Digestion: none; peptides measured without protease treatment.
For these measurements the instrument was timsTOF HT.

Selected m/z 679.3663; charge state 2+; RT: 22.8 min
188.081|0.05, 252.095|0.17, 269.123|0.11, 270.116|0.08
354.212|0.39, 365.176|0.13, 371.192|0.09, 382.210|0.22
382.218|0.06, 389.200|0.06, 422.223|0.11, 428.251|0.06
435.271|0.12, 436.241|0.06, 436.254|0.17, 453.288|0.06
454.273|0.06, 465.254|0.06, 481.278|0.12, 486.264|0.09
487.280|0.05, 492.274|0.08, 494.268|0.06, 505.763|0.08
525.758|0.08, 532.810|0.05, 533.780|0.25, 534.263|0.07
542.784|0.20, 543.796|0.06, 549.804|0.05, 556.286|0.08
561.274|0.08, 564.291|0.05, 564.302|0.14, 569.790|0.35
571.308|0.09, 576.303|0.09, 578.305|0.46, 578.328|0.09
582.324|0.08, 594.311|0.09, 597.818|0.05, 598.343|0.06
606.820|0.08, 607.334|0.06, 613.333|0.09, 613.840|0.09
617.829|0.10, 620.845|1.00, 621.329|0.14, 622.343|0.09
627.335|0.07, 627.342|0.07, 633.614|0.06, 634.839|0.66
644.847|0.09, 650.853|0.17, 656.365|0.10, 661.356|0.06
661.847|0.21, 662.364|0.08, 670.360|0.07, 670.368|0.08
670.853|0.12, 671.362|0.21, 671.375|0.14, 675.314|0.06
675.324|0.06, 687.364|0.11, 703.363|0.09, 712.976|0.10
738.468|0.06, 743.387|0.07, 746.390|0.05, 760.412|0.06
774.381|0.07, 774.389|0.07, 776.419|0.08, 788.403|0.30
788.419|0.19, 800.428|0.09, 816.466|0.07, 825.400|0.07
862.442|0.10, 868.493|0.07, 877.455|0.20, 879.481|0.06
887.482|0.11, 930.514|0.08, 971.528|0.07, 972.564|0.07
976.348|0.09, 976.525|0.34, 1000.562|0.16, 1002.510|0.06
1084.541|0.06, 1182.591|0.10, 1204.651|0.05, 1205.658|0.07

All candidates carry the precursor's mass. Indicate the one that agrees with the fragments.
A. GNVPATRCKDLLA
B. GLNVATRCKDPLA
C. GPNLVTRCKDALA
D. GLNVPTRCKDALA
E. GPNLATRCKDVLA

The answer is C. Ion matches (b and y): 4 for A, 4 for B, 13 for C, 11 for D and 6 for E.

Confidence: 0.99
Peak identities: b12(2+) 634.839, b11(2+) 578.305, a4 354.212, b11-17(2+) 569.790, y9 976.525, b10-18(2+) 533.780, b4 382.210, y8 877.455, b10(2+) 542.784, y12(2+) 650.853, b3-17 252.095, b4-17 365.176, precursor-17(2+) 670.853, b5 481.278, b3 269.123, y4-18 371.192, y7 776.419, b6 582.324, b10-17(2+) 534.263, precursor-18(2+) 670.360, y4 389.200, int. NLVT 428.251, b10 1084.541